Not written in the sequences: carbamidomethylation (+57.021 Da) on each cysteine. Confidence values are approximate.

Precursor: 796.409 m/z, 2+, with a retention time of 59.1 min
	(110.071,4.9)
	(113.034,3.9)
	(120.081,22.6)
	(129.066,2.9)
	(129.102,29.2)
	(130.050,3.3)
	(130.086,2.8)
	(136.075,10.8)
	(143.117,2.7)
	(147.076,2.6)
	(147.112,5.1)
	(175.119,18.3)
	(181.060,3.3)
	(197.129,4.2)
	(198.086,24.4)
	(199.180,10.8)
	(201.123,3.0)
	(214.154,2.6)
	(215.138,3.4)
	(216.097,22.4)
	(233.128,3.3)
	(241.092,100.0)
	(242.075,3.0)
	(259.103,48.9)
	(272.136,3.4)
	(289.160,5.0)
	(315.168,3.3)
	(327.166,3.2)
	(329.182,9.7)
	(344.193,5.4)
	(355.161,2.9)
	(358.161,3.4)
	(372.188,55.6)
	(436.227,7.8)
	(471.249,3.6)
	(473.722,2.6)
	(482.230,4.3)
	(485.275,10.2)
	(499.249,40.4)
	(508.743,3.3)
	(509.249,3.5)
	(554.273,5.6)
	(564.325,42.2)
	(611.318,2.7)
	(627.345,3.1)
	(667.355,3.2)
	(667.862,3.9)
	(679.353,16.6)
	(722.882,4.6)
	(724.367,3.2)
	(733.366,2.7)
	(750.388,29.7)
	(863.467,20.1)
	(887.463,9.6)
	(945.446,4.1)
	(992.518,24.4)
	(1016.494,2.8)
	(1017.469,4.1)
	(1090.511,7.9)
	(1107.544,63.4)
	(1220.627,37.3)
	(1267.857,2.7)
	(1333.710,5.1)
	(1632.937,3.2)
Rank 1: [Carbamyl]-SQLIDELADKFNR [0.99]
PTMs: carbamylation on the N-terminus; Molecular formula: C68H110N20O24; Explained intensity: 69%; Bonds covered: 11 of 12; Protein: Cohesin subunit SA-2 (STAG2, Q8N3U4); Protein positions: 655-667; Taxon: Homo sapiens; Observed mass: 1590.803 Da; Order not fixed by the main ion series: S1-Q2
Interpreted peaks: 175.119 y1+, 289.160 y2+, 436.227 y3+, 564.325 y4+, 679.353 y5+, 750.388 y6+, 863.467 y7+, 992.518 y8+, 1107.544 y9+, 554.273 y9++, 1220.627 y10+, 1333.710 y11+, 667.355 y11++, 259.103 b2+, 372.188 b3+, 485.275 b4+, 272.136 y2-NH3+, 733.366 y6-NH3+, 1090.511 y9-NH3+, 722.882 y12-NH3++, 241.092 b2-H2O+, 242.075 b2-NH3+, 355.161 b3-NH3+, 344.193 a3+, 315.168 int(ADK), 358.161 int(IDE), 120.081 Imm-F, 667.862 y11++ 13C

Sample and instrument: Sample source (organism): Homo sapiens. Experimental condition: material: lung tissue; clinical group: lung squamous cell carcinoma tumor; method: label-free LC-MS/MS, Q Exactive, basic reversed-phase fractionation; fraction: bRPLC fraction 02. Proteins were cut into peptides with trypsin. Frag. method: HCD.